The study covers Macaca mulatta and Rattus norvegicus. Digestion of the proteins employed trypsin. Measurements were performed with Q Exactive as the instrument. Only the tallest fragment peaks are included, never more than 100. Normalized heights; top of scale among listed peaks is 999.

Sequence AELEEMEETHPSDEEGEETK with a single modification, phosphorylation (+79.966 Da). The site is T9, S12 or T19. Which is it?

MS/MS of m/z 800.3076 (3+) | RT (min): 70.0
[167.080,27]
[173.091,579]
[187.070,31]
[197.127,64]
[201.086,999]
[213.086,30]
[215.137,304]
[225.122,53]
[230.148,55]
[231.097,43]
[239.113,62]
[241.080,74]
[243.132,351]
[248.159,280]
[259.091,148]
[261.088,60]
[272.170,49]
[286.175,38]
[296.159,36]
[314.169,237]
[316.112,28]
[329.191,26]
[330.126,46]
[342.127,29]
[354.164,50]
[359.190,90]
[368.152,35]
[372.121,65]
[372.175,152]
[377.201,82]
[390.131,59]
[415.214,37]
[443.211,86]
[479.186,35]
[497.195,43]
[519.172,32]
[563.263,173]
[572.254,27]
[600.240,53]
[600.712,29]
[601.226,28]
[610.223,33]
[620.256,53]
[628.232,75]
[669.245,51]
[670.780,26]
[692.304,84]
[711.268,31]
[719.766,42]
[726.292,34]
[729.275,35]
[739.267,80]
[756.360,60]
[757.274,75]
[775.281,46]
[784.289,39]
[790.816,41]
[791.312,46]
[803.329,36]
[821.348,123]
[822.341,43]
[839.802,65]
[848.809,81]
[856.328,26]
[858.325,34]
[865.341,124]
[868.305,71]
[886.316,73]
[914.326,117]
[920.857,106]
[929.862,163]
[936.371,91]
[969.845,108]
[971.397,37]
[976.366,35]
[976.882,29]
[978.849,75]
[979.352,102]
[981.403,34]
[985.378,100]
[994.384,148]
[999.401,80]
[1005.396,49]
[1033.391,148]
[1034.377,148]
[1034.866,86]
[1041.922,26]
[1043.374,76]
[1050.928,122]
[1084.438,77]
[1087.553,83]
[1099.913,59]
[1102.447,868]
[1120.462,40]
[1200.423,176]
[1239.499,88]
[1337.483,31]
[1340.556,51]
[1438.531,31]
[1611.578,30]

The modification resides on S12; written in full, AELEEMEETHPS[Phospho]DEEGEETK. b10^2 at 600.240, y11^2 at 669.245 and y10 at 1200.423: consistent with S12, not with T9. The fragment evidence, y2 at 248.159, y5 at 563.263 and y7 at 821.348, agrees with S12 but not with T19.

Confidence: 99%
Labelled peaks: a2 at 173.091, internal-EG at 187.070, b2 at 201.086, internal-ET-18 at 213.086, internal-EL-28 at 215.137, internal-EL-18 at 225.122, y2-18 at 230.148, internal-ET at 231.097, internal-TH at 239.113, internal-EE-18 at 241.080, internal-EL at 243.132, y2 at 248.159, internal-EE at 259.091, internal-EM at 261.088, a3 at 286.175, b3-18 at 296.159, b3 at 314.169, internal-EEG at 316.112, internal-ELE-18 at 354.164, y3-18 at 359.190, internal-ETH at 368.152, internal-EEM-18 at 372.121, internal-ELE at 372.175, y3 at 377.201, internal-EEM at 390.131, a4 at 415.214, b4 at 443.211, internal-EETH at 497.195, internal-EEME at 519.172, y5 at 563.263, b5 at 572.254, b10^2 at 600.240, y10^2 at 600.712, y11-98^2 at 620.256, y11^2 at 669.245, y12-98^2 at 670.780, y6 at 692.304, y12^2 at 719.766, y13-18^2 at 775.281, y13^2 at 784.289, y7-18 at 803.329, y7 at 821.348, y14-18^2 at 839.802, y14^2 at 848.809, y15-98^2 at 865.341, y15^2 at 914.326, y16-98^2 at 929.862, y8 at 936.371, y16-18^2 at 969.845, y16^2 at 978.849, y16^2 isotope at 979.352, y17-98^2 at 994.384, y9-98 at 1005.396, y17-17^2 at 1034.866, y17^2 at 1043.374, y18-98^2 at 1050.928, y18^2 at 1099.913, y10-98 at 1102.447, y10 at 1200.423, y11-98 at 1239.499, y11 at 1337.483, y12-98 at 1340.556, y12 at 1438.531